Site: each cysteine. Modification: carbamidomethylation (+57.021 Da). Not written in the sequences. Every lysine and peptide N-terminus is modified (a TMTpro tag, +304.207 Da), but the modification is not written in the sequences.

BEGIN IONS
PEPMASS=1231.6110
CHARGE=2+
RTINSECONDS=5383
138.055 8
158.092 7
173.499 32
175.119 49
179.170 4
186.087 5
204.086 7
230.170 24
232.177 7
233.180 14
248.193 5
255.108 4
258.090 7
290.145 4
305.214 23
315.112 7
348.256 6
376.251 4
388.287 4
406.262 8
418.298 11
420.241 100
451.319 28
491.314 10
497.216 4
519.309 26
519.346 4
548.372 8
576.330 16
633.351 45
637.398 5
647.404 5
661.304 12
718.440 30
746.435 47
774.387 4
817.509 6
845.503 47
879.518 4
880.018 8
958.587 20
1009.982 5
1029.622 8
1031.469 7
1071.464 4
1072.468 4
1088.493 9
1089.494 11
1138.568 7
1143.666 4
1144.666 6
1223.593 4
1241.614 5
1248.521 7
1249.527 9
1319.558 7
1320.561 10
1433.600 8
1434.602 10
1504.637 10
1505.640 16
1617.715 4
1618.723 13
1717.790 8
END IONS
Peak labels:
* 175.119 = y1
* 290.145 = y2
* 661.304 = y5
* 774.387 = y6
* 1031.469 = y8
* 1088.493 = y9
* 1248.521 = y10
* 1319.558 = y11
* 1433.600 = y12
* 1504.637 = y13
* 1617.715 = y14
* 420.241 = b1
* 519.309 = b2
* 576.330 = b3
* 633.351 = b4
* 746.435 = b5
* 845.503 = b6
* 958.587 = b7
* 1029.622 = b8
* 1143.666 = b9
* 158.092 = y1-NH3
* 1071.464 = y9-NH3
* 491.314 = a2
* 718.440 = a5
* 817.509 = a6
* 186.087 = int AN
* 258.090 = int PC
* 315.112 = int CGP
* 305.214 = tag ion
* 1072.468 = y9-NH3 iso1
* 1089.494 = y9 iso1
* 1249.527 = y10 iso1
* 1320.561 = y11 iso1
* 1434.602 = y12 iso1
* 1505.640 = y13 iso1
Leading candidate: DVGGIVLANACGPCIGQWDR - 99%
Mods: only the fixed ones
Formula: C99[13C]7H169N29[15N]2O32S2
Intensity explained: 70%
Bonds covered: 16 of 19
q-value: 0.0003
Protein's organism: Rattus norvegicus
Neutral mass: 2461.207 Da

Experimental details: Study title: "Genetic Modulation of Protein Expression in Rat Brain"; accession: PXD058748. The sample was obtained from Rattus norvegicus. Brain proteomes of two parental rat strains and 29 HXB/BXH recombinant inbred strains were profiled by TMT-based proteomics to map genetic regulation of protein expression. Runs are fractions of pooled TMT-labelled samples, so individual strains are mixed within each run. Experimental condition: material: whole brain. The protease here was trypsin. The measurements used Orbitrap Fusion as the mass spectrometer and HCD for fragmentation.